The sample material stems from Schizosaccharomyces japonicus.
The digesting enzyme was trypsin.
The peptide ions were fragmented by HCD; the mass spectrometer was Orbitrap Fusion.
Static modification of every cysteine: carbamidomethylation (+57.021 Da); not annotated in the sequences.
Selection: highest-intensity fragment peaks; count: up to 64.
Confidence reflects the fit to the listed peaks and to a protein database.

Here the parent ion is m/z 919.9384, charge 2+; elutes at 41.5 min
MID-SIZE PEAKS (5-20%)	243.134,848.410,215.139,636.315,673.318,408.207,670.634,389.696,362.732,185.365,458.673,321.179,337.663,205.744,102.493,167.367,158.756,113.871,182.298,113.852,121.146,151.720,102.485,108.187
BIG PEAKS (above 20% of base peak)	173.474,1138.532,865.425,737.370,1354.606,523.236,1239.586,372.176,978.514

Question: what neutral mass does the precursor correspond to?
The m/z less the proton mass (1.00728), all multiplied by 2, is 1837.862 Da.

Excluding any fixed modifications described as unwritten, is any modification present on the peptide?
No, there is none to report.

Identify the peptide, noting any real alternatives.
LEELDTCIQTIDSSSK, near certain, 99%

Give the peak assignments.
215.139,a2
243.134,b2
321.179,y3
372.176,b3
408.207,y4
523.236,y5
636.315,y6
737.370,y7
848.410,y8-NH3
865.425,y8
978.514,y9
1138.532,y10
1239.586,y11
1354.606,y12